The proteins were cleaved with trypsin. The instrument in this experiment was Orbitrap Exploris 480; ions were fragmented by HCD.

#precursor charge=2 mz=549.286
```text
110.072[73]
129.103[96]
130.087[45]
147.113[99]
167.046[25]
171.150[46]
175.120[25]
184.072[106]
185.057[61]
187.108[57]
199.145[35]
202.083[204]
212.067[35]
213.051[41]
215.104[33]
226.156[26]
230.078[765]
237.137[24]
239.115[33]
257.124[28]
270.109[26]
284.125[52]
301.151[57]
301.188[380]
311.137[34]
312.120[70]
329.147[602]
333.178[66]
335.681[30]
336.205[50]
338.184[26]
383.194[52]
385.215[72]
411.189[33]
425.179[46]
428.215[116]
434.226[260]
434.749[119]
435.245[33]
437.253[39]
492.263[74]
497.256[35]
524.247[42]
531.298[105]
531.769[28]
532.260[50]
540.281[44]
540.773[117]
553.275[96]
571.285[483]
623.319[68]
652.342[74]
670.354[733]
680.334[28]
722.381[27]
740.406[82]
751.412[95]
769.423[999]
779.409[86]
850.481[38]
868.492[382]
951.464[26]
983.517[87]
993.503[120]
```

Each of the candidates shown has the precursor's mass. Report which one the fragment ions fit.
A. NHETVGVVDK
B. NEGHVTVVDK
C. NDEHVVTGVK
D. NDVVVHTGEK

D, peptide NDVVVHTGEK. Matched b and y ions stand at 4 for A, 4 for B, 7 for C and 16 for D.

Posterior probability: 99%
Matched peaks: {"147.113": "y1", "333.178": "y3", "434.226": "y4", "571.285": "y5", "670.354": "y6", "335.681": "y6++", "769.423": "y7", "385.215": "y7++", "868.492": "y8", "434.749": "y8++", "983.517": "y9", "492.263": "y9++", "230.078": "b2", "329.147": "b3", "428.215": "b4", "951.464": "b9", "129.103": "y1-H2O", "130.087": "y1-NH3", "553.275": "y5-H2O", "652.342": "y6-H2O", "751.412": "y7-H2O", "850.481": "y8-H2O", "212.067": "b2-H2O", "213.051": "b2-NH3", "311.137": "b3-H2O", "312.120": "b3-NH3", "411.189": "b4-NH3", "202.083": "a2", "301.151": "a3", "540.281": "prec-H2O++", "540.773": "prec-NH3++", "171.150": "internal VV-CO", "187.108": "internal DV-CO", "199.145": "internal VV", "215.104": "internal DV", "237.137": "internal VH", "239.115": "internal HT", "336.205": "internal VVH", "338.184": "internal VHT", "425.179": "internal HTGE", "437.253": "internal VVHT", "110.072": "imm H"}